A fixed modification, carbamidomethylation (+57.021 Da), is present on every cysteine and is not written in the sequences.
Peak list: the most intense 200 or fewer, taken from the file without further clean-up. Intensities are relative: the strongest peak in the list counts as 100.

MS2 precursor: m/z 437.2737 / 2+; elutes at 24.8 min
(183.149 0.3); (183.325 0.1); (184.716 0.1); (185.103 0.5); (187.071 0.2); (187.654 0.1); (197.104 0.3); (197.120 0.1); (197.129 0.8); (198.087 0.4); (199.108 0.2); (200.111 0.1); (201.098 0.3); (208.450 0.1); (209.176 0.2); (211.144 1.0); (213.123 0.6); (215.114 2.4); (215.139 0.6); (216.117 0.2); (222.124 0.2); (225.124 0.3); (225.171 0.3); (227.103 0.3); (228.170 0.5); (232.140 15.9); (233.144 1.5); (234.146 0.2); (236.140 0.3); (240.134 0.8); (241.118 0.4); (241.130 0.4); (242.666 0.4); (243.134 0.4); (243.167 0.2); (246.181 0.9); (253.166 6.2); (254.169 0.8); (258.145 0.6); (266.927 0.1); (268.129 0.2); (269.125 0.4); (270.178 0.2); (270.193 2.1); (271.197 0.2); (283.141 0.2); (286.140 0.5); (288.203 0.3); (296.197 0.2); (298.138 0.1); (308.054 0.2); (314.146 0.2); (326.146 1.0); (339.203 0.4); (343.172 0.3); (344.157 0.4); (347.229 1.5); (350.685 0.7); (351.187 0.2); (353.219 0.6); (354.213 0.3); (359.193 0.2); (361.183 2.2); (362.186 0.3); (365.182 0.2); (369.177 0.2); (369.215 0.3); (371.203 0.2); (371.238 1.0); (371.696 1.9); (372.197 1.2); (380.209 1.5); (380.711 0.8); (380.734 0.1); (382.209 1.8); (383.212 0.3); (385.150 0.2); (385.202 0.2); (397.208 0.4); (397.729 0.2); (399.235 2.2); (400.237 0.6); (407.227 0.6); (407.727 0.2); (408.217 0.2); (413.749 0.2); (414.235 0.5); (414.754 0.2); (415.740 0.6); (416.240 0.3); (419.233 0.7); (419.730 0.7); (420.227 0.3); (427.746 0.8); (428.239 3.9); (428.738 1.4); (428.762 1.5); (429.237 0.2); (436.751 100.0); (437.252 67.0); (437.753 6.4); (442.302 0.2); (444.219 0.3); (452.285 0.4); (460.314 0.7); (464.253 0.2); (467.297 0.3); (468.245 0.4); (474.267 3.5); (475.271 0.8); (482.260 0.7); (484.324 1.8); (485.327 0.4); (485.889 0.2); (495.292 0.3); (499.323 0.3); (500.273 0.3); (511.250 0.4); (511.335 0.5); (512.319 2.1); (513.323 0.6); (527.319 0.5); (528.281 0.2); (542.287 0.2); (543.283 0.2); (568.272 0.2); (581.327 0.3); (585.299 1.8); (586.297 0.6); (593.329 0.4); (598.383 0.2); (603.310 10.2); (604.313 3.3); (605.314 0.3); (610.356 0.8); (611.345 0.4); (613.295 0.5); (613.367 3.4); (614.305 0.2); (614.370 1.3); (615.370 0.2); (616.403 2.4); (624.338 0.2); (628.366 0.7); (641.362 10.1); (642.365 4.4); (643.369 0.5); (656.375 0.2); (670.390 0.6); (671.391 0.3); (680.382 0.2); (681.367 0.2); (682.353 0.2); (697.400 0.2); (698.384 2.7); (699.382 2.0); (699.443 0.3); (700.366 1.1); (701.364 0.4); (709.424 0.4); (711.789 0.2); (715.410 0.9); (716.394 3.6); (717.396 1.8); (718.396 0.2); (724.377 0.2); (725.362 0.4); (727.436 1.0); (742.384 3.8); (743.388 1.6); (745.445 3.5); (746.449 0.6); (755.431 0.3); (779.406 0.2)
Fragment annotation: [(199.108, "b4-NH3^2"), (228.170, "y2-H2O"), (240.134, "b2-H2O"), (241.118, "b2-NH3"), (246.181, "y2"), (258.145, "b2"), (298.138, "b3-NH3"), (347.229, "y3"), (397.208, "b4-NH3"), (414.235, "b4"), (428.762, "parent-NH3^2"), (442.302, "y4-H2O"), (460.314, "y4"), (499.323, "a5"), (527.319, "b5"), (610.356, "b6-H2O"), (611.345, "b6-NH3"), (616.403, "y6"), (628.366, "b6"), (699.443, "a7"), (709.424, "b7-H2O"), (727.436, "b7"), (745.445, "y7"), (746.449, "y7 M+1")]
Peptide matches:
#1 KEGVITVK - 85%
Elemental formula: C39H72N10O12
Theoretical neutral mass: 872.5331 Da
Precursor error: -0.3 ppm
Intensity explained: 6%
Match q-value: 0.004
Protein: Mitochondrial heat shock protein 60-like protein (CTHT_0006080, G0RYB3)
Protein positions: 197-204
Neutral mass: 872.533 Da
Order taken from the database: G3-V4

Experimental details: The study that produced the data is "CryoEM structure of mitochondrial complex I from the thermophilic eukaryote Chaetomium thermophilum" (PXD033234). Sample organism: Thermochaetoides thermophila. Recorded for this sample: material: purified mitochondrial complex I. Peptides were produced with trypsin as the protease. For these measurements the instrument was Orbitrap Fusion Lumos and fragmentation was done by HCD.